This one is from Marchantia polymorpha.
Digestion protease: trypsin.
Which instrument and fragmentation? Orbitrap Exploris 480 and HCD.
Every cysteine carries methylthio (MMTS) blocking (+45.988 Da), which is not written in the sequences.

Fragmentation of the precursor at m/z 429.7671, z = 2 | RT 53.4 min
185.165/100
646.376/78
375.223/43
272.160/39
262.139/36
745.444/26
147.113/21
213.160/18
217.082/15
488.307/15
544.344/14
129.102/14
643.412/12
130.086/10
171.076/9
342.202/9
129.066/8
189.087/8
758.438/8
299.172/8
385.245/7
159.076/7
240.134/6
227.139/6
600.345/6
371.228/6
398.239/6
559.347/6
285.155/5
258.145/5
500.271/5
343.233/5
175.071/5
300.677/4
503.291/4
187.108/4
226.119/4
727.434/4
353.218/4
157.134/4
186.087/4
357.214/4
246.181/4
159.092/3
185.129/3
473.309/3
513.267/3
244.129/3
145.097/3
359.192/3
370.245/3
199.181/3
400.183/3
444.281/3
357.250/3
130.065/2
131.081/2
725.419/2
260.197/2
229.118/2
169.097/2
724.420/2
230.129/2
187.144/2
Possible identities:
* IVSAILDK, high, 99%
Chemical formula: C39H71N9O12
Monoisotopic mass: 857.5222 Da
Precursor error: -3.0 ppm
Explained intensity: 73%
Cleavages seen: 7 of 7
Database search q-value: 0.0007
From protein: Serine/threonine-protein phosphatase (AXG93_2451s1000, A0A176VHG0)
Fragment assignments: y1-18 129.102 | y1-17 130.086 | int(SA-28) 131.081 | y1 147.113 | int(AI-28) 157.134 | int(SA) 159.076 | int(VS-18) 169.097 | int(AI) 185.129 | a2 185.165 | int(VS) 187.108 | b2 213.160 | int(LD) 229.118 | int(VSA-18) 240.134 | y2-18 244.129 | int(VSA) 258.145 | y2 262.139 | int(SAI) 272.160 | int(ILD) 342.202 | a4 343.233 | b4-18 353.218 | y3-18 357.214 | b4 371.228 | y3 375.223 | int(SAIL) 385.245 | y4 488.307 | y5 559.347 | y6 646.376 | y7-18 727.434 | y7 745.444